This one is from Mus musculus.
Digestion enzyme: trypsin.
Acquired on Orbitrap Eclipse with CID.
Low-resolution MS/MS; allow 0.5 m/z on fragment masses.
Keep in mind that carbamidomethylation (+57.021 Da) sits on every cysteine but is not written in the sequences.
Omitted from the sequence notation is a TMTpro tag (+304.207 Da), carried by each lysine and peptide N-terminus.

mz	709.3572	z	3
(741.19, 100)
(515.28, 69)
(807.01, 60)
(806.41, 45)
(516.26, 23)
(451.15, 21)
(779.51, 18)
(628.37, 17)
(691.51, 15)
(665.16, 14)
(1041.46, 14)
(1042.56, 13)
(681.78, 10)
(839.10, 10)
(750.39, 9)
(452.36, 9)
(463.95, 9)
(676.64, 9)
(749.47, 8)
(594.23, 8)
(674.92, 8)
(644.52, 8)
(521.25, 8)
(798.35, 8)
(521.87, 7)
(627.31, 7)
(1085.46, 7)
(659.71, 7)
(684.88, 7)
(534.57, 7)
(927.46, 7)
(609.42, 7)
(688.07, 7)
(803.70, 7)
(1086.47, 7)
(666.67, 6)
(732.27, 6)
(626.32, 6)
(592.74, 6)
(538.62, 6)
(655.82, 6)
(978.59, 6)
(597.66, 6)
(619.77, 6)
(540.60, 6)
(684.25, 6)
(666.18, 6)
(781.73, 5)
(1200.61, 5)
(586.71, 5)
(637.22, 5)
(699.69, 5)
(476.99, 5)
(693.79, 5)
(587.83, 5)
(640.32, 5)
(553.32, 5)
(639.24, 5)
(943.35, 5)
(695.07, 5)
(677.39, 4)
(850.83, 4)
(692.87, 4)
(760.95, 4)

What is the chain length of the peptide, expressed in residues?
It contains 17 residues.

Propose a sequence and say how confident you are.
  AAFANFDPCSLLPGNLD [99%]

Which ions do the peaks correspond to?
b6 2+ 463.95
y5 515.28
y5 13C 516.26
b3 594.23
y6 628.37
y7 741.19
b5 779.51
b12 2+ 806.41
b7 1041.46
y10 1085.46
y11 1200.61

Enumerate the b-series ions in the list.
b3, b5, b6, b7 and b12.

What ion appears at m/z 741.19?
The peak at m/z 741.19 is assigned to y7, which represents the last 7 residues (LLPGNLD), charge 1+.

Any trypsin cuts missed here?
No site was missed.

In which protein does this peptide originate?
Carbonic anhydrase 2 (Ca2, P00920), residues 173 to 189.